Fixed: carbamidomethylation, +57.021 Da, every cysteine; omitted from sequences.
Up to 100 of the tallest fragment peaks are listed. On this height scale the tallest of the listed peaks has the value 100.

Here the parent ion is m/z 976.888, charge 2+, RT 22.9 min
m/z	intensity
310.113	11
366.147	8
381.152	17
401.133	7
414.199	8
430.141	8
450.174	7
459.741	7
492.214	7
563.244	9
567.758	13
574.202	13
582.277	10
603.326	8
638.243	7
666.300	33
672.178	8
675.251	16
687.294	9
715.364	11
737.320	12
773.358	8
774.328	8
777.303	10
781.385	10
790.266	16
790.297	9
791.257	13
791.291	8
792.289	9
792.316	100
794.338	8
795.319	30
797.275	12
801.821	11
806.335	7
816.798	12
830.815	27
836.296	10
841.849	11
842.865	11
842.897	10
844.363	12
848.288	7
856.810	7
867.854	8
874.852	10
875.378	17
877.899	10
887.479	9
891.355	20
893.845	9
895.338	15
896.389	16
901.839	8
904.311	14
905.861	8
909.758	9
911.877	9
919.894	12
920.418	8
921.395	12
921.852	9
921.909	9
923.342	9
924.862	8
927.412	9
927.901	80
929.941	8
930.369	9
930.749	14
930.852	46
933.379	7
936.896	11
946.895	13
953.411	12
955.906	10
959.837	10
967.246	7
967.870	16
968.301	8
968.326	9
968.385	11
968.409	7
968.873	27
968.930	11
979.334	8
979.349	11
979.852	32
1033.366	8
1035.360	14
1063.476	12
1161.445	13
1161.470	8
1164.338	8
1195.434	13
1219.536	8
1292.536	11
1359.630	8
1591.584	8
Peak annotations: 638.243 y6+ | 792.316 y8+ +PG | 920.418 y9+ +K | 1292.536 y12+ +ENE | 310.113 b3+ +GDH | 381.152 b4+ +A | 790.266 b7+ +S(+79.97)LE | 904.311 b8+ +N | 1033.366 b9+ +E | 1161.445 b10+ +K | 844.363 b16++ | 773.358 y15-H3PO4++ | 450.174 b5-H3PO4+ | 806.335 b8-H3PO4+ | 1063.476 b10-H3PO4+ | 875.378 b17-H3PO4++ | 927.901 precursor-H3PO4++ | 967.870 precursor-H2O++ | 968.385 precursor-NH3++
Call: GDHAS(+79.97)LENEKPGTGDVCS
Chance of being right: 0.99
Molecular formula: C74H118N23O35PS; Monoisotopic mass: 1951.7619 Da; Bond coverage: 9 of 17; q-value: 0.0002; Protein match: Raftlin (RFTN1, Q14699); Position in protein: 195-212; Observed mass: 1951.761 Da; Termini: one end was not made by the enzyme

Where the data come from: This one is from Homo sapiens. Proteolytic enzyme: trypsin. The instrument used was autoflex.